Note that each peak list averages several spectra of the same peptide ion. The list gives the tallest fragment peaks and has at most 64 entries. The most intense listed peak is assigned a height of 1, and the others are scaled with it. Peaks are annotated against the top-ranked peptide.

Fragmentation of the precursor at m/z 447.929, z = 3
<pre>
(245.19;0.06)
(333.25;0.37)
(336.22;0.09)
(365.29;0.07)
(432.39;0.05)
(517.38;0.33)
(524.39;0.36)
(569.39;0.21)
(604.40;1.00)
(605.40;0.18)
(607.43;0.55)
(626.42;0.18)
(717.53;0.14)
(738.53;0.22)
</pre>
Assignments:
- 333.25: y3 +EGK
- 517.38: y5 +AL
- 604.40: y6 +S
- 717.53: y7 +I
- 607.43: y12²⁺
- 524.39: b5
- 738.53: b7 +TI
- 336.22: b3-H2O
- 605.40: y6 iso1
Potential peptides:
#1 KPQAVTISALEGK 0.99
PTMs: none | Chemical formula: C59H104N16O19 | Calculated mass: 1340.7664 Da | Bonds covered: 6 of 12

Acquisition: Source organism: Zea mays. Fragment ions were generated by HCD. Fragments were measured at unit resolution, so match them within 0.5 m/z.